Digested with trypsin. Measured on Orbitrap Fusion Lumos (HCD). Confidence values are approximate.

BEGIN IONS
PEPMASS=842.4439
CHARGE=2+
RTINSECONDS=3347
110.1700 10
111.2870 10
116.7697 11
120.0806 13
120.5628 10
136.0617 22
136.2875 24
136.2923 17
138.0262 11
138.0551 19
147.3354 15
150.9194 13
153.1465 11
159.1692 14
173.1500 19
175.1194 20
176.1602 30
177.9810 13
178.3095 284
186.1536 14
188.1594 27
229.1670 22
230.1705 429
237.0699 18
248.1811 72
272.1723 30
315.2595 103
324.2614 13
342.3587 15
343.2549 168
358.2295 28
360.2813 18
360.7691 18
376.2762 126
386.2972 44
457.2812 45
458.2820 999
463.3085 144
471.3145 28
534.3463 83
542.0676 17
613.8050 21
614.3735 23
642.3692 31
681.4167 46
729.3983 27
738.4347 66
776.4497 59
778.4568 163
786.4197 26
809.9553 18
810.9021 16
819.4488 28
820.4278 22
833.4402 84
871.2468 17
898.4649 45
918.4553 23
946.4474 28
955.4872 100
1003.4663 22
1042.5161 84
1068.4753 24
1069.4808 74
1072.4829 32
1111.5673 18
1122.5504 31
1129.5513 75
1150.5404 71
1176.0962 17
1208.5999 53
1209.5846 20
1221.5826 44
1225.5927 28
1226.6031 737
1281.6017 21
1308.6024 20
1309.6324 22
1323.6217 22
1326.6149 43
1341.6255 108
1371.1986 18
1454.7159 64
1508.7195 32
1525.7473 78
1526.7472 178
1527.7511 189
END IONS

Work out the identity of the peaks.
y1 +K(tmt) 376.2762
y2 +S 463.3085
y3 +A 534.3463
y4 +F 681.4167
y5 +G 738.4347
y6 +C(cam) 898.4649
y7 +G 955.4872
y8 +S 1042.5161
y9 +S 1129.5513
y10 +P 1226.6031
y10²⁺ 613.8050
y11 +D 1341.6255
b1 +(tmt)-L 343.2549
b2 +D 458.2820
b4 +PS 642.3692
b5 +S 729.3983
b6 +G 786.4197
b7 +C(cam) 946.4474
b8 +G 1003.4663
b9 +F 1150.5404
b10 +A 1221.5826
b11 +S 1308.6024
y10-H2O 1208.5999
y10-NH3 1209.5846
y11-H2O 1323.6217
a1 315.2595
a4 614.3735
a7 918.4553
a9 1122.5504
p-H2O²⁺ 833.4402
imm F 120.0806
whole tag 230.1705

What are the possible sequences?
- (tmt)-LDPSSGC(cam)GFASK(tmt) | very high

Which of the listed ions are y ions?
y1, y2, y3, y4, y5, y6, y7, y8, y9, y10 and y11.

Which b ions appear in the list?
b1, b2, b4, b5, b6, b7, b8, b9, b10 and b11.

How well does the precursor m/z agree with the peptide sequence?
The theoretical value, m/z 842.4425, yields a relative error of +1.7 ppm.